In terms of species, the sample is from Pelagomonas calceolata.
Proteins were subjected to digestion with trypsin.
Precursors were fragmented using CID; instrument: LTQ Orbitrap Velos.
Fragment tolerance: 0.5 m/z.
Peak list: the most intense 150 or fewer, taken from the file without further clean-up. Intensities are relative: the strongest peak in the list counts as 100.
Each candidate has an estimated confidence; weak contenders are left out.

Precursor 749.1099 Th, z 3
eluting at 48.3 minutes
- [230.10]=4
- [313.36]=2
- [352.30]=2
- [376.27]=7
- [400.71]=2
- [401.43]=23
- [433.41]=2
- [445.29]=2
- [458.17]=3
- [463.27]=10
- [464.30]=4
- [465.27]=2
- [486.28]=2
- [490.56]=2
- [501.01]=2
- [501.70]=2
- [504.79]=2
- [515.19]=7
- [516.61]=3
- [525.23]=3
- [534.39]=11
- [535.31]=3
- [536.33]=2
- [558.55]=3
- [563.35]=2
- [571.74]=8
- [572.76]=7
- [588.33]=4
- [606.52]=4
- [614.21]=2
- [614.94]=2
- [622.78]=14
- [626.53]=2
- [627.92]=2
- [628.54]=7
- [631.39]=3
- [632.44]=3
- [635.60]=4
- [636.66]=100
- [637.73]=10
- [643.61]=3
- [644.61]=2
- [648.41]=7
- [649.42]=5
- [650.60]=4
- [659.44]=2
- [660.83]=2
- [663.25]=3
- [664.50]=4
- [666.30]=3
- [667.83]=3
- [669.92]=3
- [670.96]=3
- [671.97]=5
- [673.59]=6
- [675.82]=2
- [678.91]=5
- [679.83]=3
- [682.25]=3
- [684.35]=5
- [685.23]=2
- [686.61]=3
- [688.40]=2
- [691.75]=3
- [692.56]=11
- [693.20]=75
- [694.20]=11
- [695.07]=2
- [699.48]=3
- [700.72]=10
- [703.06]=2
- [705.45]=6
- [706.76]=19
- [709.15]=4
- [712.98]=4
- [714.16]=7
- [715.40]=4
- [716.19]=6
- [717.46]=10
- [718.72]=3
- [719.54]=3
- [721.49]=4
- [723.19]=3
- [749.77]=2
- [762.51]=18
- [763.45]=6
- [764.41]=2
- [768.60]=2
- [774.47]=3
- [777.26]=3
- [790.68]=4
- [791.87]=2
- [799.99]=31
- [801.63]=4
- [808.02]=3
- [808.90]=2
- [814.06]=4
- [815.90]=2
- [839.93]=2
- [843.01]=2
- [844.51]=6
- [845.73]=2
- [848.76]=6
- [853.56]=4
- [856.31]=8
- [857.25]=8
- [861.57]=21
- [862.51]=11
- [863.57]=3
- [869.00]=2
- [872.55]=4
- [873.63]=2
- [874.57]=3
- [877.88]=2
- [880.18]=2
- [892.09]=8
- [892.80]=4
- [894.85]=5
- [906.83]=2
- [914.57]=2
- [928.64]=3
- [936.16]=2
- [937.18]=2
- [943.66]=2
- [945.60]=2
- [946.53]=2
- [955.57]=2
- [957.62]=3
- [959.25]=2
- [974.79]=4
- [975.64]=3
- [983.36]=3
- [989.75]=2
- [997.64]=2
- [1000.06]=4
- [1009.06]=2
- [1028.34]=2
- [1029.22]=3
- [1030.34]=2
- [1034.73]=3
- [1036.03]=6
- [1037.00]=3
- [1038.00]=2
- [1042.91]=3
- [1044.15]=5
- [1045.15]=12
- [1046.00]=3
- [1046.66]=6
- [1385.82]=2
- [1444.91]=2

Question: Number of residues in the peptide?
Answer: It has 14 residues.

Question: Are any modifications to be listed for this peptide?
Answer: Yes. Reportable: a TMT 6/10/11-plex tag on the N-terminus, a TMT 6/10/11-plex tag on K2 and a TMT 6/10/11-plex tag on K14.

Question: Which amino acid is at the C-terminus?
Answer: K = lysine.

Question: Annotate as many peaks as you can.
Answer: y1 +K[TMT6plex] = 376.27 | y2 +S = 463.27 | y3 +A = 534.39 | y4 +N = 648.41 | y5 +N = 762.51 | y6 +V = 861.57 | b2 +[TMT6plex]-VK[TMT6plex] = 686.61 | b3 +D = 801.63 | b3++ = 401.43 | b4 +L = 914.57 | b6++ +NN = 571.74 | b7++ +E = 636.66 | b8++ +I = 693.20 | b12++ = 892.09 | y6-NH3 = 844.51 | y2 M+1 = 464.30 | y3 M+1 = 535.31 | y5 M+1 = 763.45 | y6 M+1 = 862.51

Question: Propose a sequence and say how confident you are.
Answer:
#1 [TMT6plex]-VK[TMT6plex]DLNNEIVNNASK[TMT6plex] 0.99